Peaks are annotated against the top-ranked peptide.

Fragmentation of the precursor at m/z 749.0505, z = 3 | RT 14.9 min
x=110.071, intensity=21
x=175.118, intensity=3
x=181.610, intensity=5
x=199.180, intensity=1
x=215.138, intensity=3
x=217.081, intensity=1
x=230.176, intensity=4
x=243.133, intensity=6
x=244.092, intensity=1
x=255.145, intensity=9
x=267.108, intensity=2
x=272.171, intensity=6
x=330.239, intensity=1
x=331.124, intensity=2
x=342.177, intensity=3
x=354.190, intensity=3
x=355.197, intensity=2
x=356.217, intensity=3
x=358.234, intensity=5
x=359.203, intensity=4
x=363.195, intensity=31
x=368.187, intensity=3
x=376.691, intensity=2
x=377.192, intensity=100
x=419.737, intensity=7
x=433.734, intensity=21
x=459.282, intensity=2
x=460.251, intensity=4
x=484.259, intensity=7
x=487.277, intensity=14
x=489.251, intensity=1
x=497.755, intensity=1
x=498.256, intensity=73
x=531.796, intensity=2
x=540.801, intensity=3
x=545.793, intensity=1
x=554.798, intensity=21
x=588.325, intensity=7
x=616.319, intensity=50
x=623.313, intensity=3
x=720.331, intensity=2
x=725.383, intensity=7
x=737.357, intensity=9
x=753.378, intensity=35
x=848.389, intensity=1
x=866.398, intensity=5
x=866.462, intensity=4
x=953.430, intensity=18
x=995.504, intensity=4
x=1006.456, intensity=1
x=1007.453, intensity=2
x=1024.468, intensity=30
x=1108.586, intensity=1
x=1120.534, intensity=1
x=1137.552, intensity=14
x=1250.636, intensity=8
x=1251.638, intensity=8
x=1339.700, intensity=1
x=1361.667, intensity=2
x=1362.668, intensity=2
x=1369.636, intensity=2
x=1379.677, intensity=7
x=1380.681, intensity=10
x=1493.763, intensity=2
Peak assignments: H immonium (110.07); y1 (175.12); int(IE-CO) (215.14); int(SE) (217.08); int(IE) (243.13); int(EN) (244.09); y2-NH3 (255.15); int(EH) (267.11); y2 (272.17); int(SEN) (331.12); y3-NH3 (342.18); int(IEL) (356.22); y3 (359.20); b4-H2O++ (368.19); b4++ (377.19); b5++ (433.73); y4 (460.25); b2 (487.28); b6-H2O++ (489.25); b6++ (498.26); b7-H2O++ (545.79); b7++ (554.80); a3 (588.33); b3 (616.32); y5 (623.31); y6-NH3 (720.33); y6 (737.36); b4 (753.38); y7-H2O (848.39); y7 (866.40); b5 (866.46); y8 (953.43); b6 (995.50); y9-H2O (1006.46); y9-NH3 (1007.45); y9 (1024.47); b7 (1108.59); y10-NH3 (1120.53); y10 (1137.55); y11 (1250.64); y11 isotope (1251.64); y12-H2O (1361.67); y12-H2O isotope (1362.67); y12 (1379.68); y12 isotope (1380.68)
ID: (tmt)-QEEHIELIASENYTSPR [near certain, 99%]
Mass error: +3.2 ppm; Explained intensity: 85%; Cleavages seen: 15 of 16; Protein match: Serine hydroxymethyltransferase (glyA, Q8XA55); Protein's organism: Escherichia coli; Observed mass: 2244.130 Da

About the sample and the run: The sample originates from Escherichia coli. The study tests how a high-abundance recombinant protein (BSA) interferes with quantification of E. coli host cell proteins in TMT-multiplexed carrier-proteome experiments. It compares MS2 and MS3 (SPS with real-time search) acquisition methods and introduces an interference detection channel to flag co-isolation and co-fragmentation. The sample: strain: DH5-alpha; material: cell lysate digest; medium: LB broth. Digestion enzyme: trypsin. The peptide ions were fragmented by HCD; the mass spectrometer was Orbitrap Fusion.